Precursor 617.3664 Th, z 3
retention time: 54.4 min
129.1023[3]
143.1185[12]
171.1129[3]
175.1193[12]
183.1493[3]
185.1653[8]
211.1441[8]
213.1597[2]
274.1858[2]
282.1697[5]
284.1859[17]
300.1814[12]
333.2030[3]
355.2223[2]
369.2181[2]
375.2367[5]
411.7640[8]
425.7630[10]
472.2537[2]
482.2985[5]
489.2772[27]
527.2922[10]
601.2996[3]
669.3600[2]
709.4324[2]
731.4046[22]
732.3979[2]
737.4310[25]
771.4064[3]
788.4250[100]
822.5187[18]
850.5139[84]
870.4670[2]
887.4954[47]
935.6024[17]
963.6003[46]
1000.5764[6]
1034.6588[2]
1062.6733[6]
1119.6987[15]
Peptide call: AGELRPLIIVGIENTVR
Reliability: 70%
Competing matches: AGELRPLILVGIENTVR [30%]
The sequence fits with Ile and with Leu.
Explained peaks under the best match:
143.1185	int GI-CO
171.1129	int GI
175.1193	y1
183.1493	int PL-CO
185.1653	int IV-CO
211.1441	int PL
213.1597	int IV
274.1858	y2
369.2181	b7 2+
375.2367	y3
425.7630	b8 2+
472.2537	y4-NH3
482.2985	b9 2+
489.2772	y4
527.2922	b5
601.2996	y5-NH3
709.4324	a7
731.4046	y6
737.4310	b7
771.4064	y7-NH3
788.4250	y7
822.5187	a8
850.5139	b8
870.4670	y8-NH3
887.4954	y8
935.6024	a9
963.6003	b9
1000.5764	y9
1062.6733	b10
1119.6987	b11

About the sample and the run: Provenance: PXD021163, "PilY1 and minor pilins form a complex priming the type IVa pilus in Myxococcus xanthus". Source species: Myxococcus xanthus DK 1622. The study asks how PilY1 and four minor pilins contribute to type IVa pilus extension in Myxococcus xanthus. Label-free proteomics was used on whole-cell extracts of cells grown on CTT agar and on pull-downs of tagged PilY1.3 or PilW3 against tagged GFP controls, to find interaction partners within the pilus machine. Protease: trypsin. Mass spectrometer used: Q Exactive.